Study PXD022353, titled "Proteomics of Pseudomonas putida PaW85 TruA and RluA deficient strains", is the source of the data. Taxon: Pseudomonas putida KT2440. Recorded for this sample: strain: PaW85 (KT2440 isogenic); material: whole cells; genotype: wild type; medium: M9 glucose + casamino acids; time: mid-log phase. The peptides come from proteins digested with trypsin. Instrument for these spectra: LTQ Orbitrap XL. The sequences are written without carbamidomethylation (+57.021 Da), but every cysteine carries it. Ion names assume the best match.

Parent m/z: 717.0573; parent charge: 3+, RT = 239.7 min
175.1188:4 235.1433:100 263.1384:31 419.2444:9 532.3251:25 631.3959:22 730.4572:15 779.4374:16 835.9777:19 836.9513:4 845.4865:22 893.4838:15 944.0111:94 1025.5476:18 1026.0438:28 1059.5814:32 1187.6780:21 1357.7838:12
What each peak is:
175.1188 → y1 +R
419.2444 → y3 +ML
532.3251 → y4 +I
631.3959 → y5 +V
730.4572 → y6 +V
845.4865 → y7 +D
1059.5814 → y9 +DV
1187.6780 → y10 +K
1357.7838 → y12 +GL
779.4374 → y14^2 +AE
835.9777 → y15^2 +L
893.4838 → y16^2 +D
944.0111 → y17^2 +T
1025.5476 → y18^2 +Y
263.1384 → b2 +VY
235.1433 → a2
1026.0438 → y18^2 13C
Ranking:
1. VYTDLAEGLKDVDVVIMLR (near certain)
Modified residues: none; Theoretical neutral mass: 2148.1500 Da; Precursor error: +0.0 ppm; Matched intensity: 99%; Cleavages seen: 14 of 18; From protein: Aspartate carbamoyltransferase catalytic subunit (pyrB, Q88D30); Precursor neutral mass: 2148.150 Da